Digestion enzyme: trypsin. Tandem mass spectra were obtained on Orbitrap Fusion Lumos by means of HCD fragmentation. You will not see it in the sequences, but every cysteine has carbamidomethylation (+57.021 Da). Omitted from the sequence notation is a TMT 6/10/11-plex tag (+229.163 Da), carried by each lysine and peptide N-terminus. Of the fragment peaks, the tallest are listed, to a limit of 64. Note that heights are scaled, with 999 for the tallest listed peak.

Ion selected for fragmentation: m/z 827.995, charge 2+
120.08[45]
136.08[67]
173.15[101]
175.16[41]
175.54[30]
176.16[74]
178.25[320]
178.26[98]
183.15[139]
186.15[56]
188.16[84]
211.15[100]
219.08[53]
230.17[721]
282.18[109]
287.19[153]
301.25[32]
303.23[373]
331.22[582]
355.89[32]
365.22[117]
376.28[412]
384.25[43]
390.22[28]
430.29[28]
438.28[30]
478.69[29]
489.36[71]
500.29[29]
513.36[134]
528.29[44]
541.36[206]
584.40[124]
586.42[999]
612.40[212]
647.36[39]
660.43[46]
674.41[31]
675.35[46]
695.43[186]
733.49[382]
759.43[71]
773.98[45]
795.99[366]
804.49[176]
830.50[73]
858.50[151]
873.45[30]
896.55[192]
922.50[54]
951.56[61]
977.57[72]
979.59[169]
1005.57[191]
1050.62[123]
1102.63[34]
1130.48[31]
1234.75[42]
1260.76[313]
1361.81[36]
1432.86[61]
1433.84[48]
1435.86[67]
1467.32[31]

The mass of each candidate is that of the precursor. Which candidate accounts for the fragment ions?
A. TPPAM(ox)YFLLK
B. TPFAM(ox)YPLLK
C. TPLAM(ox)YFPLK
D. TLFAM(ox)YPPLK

TPLAM(ox)YFPLK, listed as C. Count of matched b and y ions: 3 for A, 3 for B, 10 for C and 4 for D.

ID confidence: very high, 99%
Fragment annotation:
* 120.08 = immonium F
* 136.08 = immonium Y
* 183.15 = PL-CO internal
* 211.15 = PL internal
* 219.08 = AM(ox) internal
* 230.17 = intact tag
* 282.18 = PLA internal
* 303.23 = a1
* 331.22 = b1
* 376.28 = y1
* 489.36 = y2
* 513.36 = a3
* 541.36 = b3
* 584.40 = a4
* 586.42 = y3
* 612.40 = b4
* 695.43 = b5-CH4SO
* 733.49 = y4
* 759.43 = b5
* 795.99 = parent-CH4SO^2+
* 858.50 = b6-CH4SO
* 896.55 = y5
* 922.50 = b6
* 979.59 = y6-CH4SO
* 1005.57 = b7-CH4SO
* 1050.62 = y7-CH4SO
* 1260.76 = y9-CH4SO